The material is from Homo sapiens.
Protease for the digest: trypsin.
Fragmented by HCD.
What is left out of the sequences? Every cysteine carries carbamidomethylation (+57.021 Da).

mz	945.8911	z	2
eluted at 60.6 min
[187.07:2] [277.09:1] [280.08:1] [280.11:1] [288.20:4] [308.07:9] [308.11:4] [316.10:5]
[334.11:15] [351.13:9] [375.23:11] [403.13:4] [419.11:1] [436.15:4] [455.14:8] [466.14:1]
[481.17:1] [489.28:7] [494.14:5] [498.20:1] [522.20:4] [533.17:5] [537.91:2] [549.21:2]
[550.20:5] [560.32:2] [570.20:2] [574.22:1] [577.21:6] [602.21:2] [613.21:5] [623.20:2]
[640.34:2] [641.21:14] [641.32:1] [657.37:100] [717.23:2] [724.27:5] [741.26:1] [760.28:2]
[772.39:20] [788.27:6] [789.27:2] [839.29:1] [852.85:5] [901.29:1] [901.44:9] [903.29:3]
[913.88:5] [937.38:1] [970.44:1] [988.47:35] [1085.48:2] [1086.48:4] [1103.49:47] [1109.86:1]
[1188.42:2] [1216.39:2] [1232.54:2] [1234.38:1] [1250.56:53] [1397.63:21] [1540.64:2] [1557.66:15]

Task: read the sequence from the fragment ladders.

Precursor neutral mass is 1889.768 Da (m/z 945.8911, charge state 2+).

y series from the C-terminal end, starting value H2O + H+ (19.018):
y2 288.20: +269.18 = a gap, perhaps L/I + R
y3 375.23: +87.03 = S
y4 489.28: +114.05 = N
y5 560.32: +71.04 = A
y6 657.37: +97.05 = P
y7 772.39: +115.02 = D
y8 901.44: +129.05 = E
y9 988.47: +87.03 = S
y10 1103.49: +115.02 = D
y11 1250.56: +147.07 = F
y12 1397.63: +147.07 = F
y13 1557.66: +160.03 = C(+57.02)
Beyond the last y ion, up to the whole peptide (MH+): 333.11 = a gap, perhaps M(+15.99) + W

Reading the b ions from the N-terminus, with a proton (1.007) as the start:
b ion 187.07: +186.06 = a gap, perhaps W, or A + D, or E + G
b ion 334.11: +147.04 = M(+15.99)
b ion 494.14: +160.03 = C(+57.02)
b ion 641.21: +147.07 = F
b ion 788.27: +147.06 = F

Together the steps give [gap 186.06]M(+15.99)CFFDSEDPANS[gap 269.18], with each open stretch written as its mass.

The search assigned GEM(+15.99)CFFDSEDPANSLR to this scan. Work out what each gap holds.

186.06 = GE (calculated 186.064)
269.18 = LR (calculated 269.185)
Its calculated mass is 1889.756 Da, and the precursor gives 1889.768.

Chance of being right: 99%
Fragment assignments: y6 (657.37), y11 (1250.56), y10 (1103.49), y9 (988.47), y12 (1397.63), y7 (772.39), y13 (1557.66), b3 (334.11), b5 (641.21), y3 (375.23), y8 (901.44), int. M(+15.99)C (308.07), y4 (489.28), b6 (788.27), b5-CH4SO (577.21), b4 (494.14), a5 (613.21), b6-CH4SO (724.27), parent-CH4SO++ (913.88), b3-H2O (316.10), y14++ (852.85), int. CF (308.11), y10-NH3 (1086.48), y2 (288.20), y6-NH3 (640.34), y5 (560.32), y11-H2O (1232.54), b2 (187.07), int. M(+15.99)CFF (602.21), y10-H2O (1085.48), int. CFFD (570.20), b10-H2O (1216.39), b5-H2O (623.20), y13-NH3 (1540.64), a6 (760.28), int. EM(+15.99) (277.09), parent-NH3++ (937.38), int. CF-CO (280.11), int. M(+15.99)C-CO (280.08), a4 (466.14)